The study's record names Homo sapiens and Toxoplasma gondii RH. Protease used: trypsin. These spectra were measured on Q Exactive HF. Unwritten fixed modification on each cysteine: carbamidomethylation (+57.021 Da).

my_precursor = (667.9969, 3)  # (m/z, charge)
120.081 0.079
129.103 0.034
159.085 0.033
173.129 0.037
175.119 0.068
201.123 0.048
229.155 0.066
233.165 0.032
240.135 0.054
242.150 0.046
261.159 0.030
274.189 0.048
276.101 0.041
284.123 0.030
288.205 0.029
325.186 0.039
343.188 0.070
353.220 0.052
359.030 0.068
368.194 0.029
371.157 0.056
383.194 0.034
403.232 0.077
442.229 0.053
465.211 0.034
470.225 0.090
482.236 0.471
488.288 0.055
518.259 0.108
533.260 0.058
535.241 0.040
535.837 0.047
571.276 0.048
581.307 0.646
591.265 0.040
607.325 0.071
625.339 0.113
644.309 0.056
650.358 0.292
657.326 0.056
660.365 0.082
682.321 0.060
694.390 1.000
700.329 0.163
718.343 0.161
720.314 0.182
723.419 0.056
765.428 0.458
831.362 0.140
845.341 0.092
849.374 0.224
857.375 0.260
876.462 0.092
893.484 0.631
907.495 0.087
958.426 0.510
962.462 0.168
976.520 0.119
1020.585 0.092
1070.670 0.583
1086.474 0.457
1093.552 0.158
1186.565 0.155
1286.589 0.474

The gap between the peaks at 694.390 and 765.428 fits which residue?
They sit 71.038 apart, and that matches alanine (A) (residue mass 71.037).

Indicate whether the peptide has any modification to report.
The answer is yes: oxidation on M10.

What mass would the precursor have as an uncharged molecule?
Neutral mass: 2000.969 Da; formula: (m/z − 1.00728) × 3.

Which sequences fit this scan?
SPDAVTFMLM[Oxidation]QAIVGSYR
Assignment confidence: 0.99
Alternatives: nothing close

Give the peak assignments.
  175.12 y1
  482.24 y4
  581.31 y5
  694.39 y6
  765.43 y7
  893.48 y8
  371.16 b4
  470.23 b5
  571.28 b6
  718.34 b7
  849.37 b8
  962.46 b9
  465.21 y4-NH3
  876.46 y8-NH3
  976.52 y9-CH4SO
  700.33 b7-H2O
  831.36 b8-H2O
  442.23 a5
  173.13 int(VT-CO)
  201.12 int(VT)
  276.10 int(M[Oxidation]Q)
  284.12 int(PDA)
  383.19 int(PDAV)
  120.08 imm F
Apparently also in the isolation window: EKQPAALVSLVLQTVQTHSDDEVR (4+, m/z 666.61): y2 274.19, y3 403.23, y4 518.26, y6 720.31, y7 857.38, y8 958.43